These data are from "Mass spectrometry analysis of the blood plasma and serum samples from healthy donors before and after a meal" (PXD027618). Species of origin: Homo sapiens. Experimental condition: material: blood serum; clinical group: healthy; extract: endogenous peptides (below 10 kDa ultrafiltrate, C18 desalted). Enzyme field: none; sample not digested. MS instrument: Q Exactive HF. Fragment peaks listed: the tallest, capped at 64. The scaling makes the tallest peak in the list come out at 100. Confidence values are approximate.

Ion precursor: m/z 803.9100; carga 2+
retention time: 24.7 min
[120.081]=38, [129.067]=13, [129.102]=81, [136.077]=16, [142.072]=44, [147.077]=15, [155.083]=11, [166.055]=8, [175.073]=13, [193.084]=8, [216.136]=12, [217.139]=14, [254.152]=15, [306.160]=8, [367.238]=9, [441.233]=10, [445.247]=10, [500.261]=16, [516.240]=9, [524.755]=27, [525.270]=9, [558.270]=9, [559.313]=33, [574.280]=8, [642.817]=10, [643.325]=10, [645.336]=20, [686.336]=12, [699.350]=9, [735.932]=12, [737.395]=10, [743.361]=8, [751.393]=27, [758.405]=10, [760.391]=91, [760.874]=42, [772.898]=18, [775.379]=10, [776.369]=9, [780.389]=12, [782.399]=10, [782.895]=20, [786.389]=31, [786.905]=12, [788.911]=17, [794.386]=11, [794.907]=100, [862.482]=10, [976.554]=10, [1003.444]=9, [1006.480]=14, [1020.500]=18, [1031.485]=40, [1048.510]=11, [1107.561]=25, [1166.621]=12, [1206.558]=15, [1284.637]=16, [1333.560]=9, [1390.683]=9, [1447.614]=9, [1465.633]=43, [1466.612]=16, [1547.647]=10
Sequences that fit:
#1 GAAGSRMNFRPGVLSS (confidence 90%)
PTMs: none | Calculated mass: 1605.8046 Da | Precursor error: +0.6 ppm | Intensity explained: 36% | Bond coverage: 7 of 15 | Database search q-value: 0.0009 | From protein: Inter-alpha-trypsin inhibitor heavy chain H4 (ITIH4, Q14624) | Precursor neutral mass: 1605.805 Da
Explained peaks:
120.081 imm. F
129.067 b2+
175.073 y2-H2O+
193.084 y2+
254.152 PGV internal
306.160 y3+
367.238 PGVL internal
500.261 b6+
516.240 b10-NH3++
524.755 b10++
559.313 y6+
642.817 b13-NH3++
699.350 b14-NH3++
751.393 b15++
794.907 p-H2O++
862.482 y8+
1031.485 b10-NH3+
1048.510 b10+
1107.561 y10+
1284.637 b13-NH3+
1390.683 y13-NH3+